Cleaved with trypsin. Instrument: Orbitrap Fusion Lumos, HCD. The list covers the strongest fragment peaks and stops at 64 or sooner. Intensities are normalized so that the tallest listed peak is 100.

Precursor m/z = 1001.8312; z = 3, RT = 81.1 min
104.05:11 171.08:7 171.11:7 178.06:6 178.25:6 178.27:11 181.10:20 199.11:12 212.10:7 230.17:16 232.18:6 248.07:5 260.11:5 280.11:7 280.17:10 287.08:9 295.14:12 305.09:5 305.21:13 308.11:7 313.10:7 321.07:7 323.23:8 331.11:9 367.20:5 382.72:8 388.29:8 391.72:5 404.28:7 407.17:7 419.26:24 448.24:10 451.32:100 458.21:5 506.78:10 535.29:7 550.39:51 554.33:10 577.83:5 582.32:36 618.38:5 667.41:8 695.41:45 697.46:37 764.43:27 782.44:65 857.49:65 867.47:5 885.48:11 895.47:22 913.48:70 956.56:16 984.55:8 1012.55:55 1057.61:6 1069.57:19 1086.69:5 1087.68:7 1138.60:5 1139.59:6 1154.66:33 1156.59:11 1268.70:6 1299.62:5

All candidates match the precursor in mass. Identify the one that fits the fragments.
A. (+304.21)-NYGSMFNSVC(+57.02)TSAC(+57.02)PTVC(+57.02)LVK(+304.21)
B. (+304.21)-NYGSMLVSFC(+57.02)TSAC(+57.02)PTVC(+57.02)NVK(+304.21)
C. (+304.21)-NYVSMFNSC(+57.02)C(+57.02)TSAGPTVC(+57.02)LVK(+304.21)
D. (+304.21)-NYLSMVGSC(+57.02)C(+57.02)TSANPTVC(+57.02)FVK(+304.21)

D
Matched b and y ions: 4 for A, 6 for B, 4 for C and 16 for D.

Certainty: 99%
Explained peaks:
104.05	M immonium
171.11	internal-PT-CO
181.10	internal-PT-H2O
199.11	internal-PT
212.10	internal-NP
248.07	internal-SC(+57.02)
260.11	internal-VC(+57.02)
280.11	internal-C(+57.02)F-CO
287.08	internal-GSC(+57.02)-H2O
305.09	internal-GSC(+57.02)
305.21	whole tag
308.11	internal-C(+57.02)F
321.07	internal-C(+57.02)C(+57.02)
407.17	internal-VC(+57.02)F
419.26	b1
451.32	y1
458.21	internal-PTVC(+57.02)
550.39	y2
554.33	a2
577.83	y7++
582.32	b2
667.41	a3
695.41	b3
697.46	y3
764.43	b4-H2O
782.44	b4
857.49	y4
885.48	a5
895.47	b5-H2O
913.48	b5
956.56	y5
984.55	a6
1012.55	b6
1057.61	y6
1069.57	b7
1138.60	b8-H2O
1154.66	y7
1268.70	y8